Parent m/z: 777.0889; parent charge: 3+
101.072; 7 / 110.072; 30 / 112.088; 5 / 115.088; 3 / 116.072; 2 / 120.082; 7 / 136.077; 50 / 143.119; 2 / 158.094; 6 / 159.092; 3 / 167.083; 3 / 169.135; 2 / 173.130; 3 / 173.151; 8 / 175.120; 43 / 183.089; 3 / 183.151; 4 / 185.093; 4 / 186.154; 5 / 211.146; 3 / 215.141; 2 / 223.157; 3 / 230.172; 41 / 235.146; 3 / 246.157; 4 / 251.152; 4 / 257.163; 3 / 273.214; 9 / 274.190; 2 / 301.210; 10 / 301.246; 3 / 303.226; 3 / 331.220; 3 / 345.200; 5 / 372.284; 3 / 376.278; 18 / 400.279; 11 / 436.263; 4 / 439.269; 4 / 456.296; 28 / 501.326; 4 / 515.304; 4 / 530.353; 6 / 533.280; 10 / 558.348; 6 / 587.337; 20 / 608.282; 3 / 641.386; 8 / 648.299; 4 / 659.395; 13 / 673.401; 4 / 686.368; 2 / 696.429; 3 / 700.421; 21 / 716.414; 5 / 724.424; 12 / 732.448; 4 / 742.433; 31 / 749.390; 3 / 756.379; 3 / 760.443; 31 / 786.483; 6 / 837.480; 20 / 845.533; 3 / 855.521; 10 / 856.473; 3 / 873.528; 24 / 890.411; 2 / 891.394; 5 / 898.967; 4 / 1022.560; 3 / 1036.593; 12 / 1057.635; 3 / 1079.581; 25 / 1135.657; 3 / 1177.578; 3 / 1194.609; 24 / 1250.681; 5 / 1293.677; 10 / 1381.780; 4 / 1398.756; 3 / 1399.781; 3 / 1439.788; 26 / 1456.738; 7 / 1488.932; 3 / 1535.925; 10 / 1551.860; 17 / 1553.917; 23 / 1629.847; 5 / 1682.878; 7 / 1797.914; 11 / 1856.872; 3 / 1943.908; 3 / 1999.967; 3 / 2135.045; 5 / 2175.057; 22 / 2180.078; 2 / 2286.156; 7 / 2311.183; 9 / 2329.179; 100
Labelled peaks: {"175.120": "y1 +R", "246.157": "y2 +A", "456.296": "y4 +PL", "587.337": "y5 +M", "700.421": "y6 +L", "837.480": "y7 +H", "1022.560": "y9 +GQ", "1079.581": "y10 +G", "1194.609": "y11 +D", "1293.677": "y12 +V", "1456.738": "y13 +Y", "301.210": "b1 +(+229.16)-A", "400.279": "b2 +V", "501.326": "b3 +T", "558.348": "b4 +G", "659.395": "b5 +T", "760.443": "b6 +T", "873.528": "b7 +L", "1036.593": "b8 +Y", "1135.657": "b9 +V", "1250.681": "b10 +D", "1629.847": "b14", "158.094": "y1-NH3", "439.269": "y4-NH3", "1177.578": "y11-NH3", "641.386": "b5-H2O", "742.433": "b6-H2O", "855.521": "b7-H2O", "273.214": "a1", "372.284": "a2", "530.353": "a4", "732.448": "a6", "845.533": "a7", "183.151": "internal PL-CO", "211.146": "internal PL", "215.141": "internal TL", "223.157": "internal HL-CO", "251.152": "internal HL", "101.072": "immonium Q", "110.072": "immonium H", "112.088": "immonium R-NH3", "136.077": "immonium Y", "230.172": "intact tag"}
Call: (+229.16)-AVTGTTLYVDGGQHLMPLAR
Match confidence: 0.99
Modified residues: a TMT 6/10/11-plex tag on the N-terminus | Molecular formula: C100[13C]4H170N27[15N]O30S | Monoisotopic mass: 2328.2463 Da | Intensity explained: 57% | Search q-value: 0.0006 | Source protein: SDR family oxidoreductase (H16_A0258, Q0KF11) | Organism: Cupriavidus necator | Measured neutral mass: 2328.245 Da

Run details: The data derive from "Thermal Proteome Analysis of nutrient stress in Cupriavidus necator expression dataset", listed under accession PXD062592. The sample was taken from Cupriavidus necator H16. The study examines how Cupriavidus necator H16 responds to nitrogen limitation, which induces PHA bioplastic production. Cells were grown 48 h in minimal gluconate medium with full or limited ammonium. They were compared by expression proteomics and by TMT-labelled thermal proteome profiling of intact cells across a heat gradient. The sample: strain: H16; material: cells. Cleavage enzyme: trypsin. The mass spectrometer was Q Exactive. Charge deconvolution was applied to those fragments whose charge was readable.